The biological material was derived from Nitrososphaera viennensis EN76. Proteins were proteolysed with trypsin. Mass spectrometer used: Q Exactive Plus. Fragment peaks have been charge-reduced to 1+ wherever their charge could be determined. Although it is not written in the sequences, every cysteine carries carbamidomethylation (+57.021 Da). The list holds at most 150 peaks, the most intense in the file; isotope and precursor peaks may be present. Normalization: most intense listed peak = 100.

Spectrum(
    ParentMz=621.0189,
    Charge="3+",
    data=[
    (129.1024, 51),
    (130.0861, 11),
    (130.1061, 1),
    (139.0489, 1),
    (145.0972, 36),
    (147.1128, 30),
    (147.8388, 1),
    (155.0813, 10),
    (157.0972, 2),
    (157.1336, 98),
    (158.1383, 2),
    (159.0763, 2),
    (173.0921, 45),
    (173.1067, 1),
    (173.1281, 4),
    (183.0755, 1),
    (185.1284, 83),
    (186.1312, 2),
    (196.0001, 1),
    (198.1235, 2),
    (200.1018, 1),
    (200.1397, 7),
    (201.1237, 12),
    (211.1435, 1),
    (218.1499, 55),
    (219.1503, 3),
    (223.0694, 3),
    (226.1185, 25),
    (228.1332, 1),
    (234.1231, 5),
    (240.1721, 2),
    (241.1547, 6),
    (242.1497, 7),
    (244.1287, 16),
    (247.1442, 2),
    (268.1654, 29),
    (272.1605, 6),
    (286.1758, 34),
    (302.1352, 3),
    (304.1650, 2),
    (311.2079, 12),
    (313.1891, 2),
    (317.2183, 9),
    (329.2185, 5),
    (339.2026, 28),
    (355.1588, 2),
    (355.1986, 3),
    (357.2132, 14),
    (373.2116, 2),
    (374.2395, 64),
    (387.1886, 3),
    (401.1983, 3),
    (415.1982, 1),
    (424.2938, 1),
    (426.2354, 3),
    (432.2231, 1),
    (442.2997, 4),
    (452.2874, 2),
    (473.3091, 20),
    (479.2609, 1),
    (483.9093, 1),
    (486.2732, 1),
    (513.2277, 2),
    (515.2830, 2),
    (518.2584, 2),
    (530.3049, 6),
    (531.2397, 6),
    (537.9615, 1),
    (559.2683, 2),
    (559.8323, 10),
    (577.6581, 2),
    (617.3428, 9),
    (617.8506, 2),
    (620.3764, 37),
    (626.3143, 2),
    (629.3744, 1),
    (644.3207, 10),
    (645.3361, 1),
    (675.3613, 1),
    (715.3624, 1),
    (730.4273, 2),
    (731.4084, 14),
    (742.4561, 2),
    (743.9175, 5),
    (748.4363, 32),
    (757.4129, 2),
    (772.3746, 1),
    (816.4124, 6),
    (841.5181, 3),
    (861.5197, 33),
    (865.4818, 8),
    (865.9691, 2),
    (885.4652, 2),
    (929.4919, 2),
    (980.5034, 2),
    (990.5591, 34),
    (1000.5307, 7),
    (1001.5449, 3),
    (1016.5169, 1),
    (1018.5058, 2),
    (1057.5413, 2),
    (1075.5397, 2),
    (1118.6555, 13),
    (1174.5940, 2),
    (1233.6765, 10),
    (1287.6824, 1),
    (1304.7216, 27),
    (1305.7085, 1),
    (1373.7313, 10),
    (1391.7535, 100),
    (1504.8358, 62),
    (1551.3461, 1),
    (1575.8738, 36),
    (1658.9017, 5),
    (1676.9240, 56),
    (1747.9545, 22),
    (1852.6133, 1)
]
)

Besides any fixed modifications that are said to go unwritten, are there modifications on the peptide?
No, none to report.

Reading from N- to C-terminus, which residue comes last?
Residue: lysine (K).

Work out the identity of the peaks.
ion	m/z
y(1)	147.1128
y(2)	218.1499
y(3)	317.2183
y(4)	374.2395
y(5)	473.3091
y(7)	748.4363
y(8)	861.5197
y(9)	990.5591
y(10)	1118.6555
y(10)²⁺	559.8323
y(11)	1233.6765
y(11)²⁺	617.3428
y(12)	1304.7216
y(13)	1391.7535
y(14)	1504.8358
y(15)	1575.8738
y(16)	1676.9240
y(17)	1747.9545
b(2)	185.1284
b(3)	286.1758
b(4)	357.2132
b(10)	1000.5307
y(1)-H2O	129.1024
y(1)-NH3	130.0861
y(2)-H2O	200.1397
y(2)-NH3	201.1237
y(7)-NH3	731.4084
y(12)-NH3	1287.6824
y(13)-H2O	1373.7313
y(14)-H2O²⁺	743.9175
y(16)-H2O	1658.9017
y(17)-H2O²⁺	865.4818
y(17)-NH3²⁺	865.9691
b(3)-H2O	268.1654
b(4)-H2O	339.2026
b(5)-H2O	452.2874
a(2)	157.1336
a(4)	329.2185
int. AT-CO	145.0972
int. AT-H2O	155.0813
int. VG	157.0972
int. SA	159.0763
int. AT	173.0921
int. FV-CO	219.1503
int. GVA	228.1332
int. IQ	242.1497
int. DK	244.1287
int. FV	247.1442
int. ALS	272.1605
int. FVG	304.1650
int. LSAD	387.1886
int. QFVG	432.2231
int. EIQF	518.2584
y(1)-H2O 13C	130.1061
a(2) 13C	158.1383
b(2) 13C	186.1312

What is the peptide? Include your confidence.
LATALSADKEIQFVGVAK (prob. 99%)

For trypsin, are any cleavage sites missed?
1 skipped, after K9.

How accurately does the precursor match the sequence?
m/z calculated: 621.0192. Resulting error: -0.4 ppm.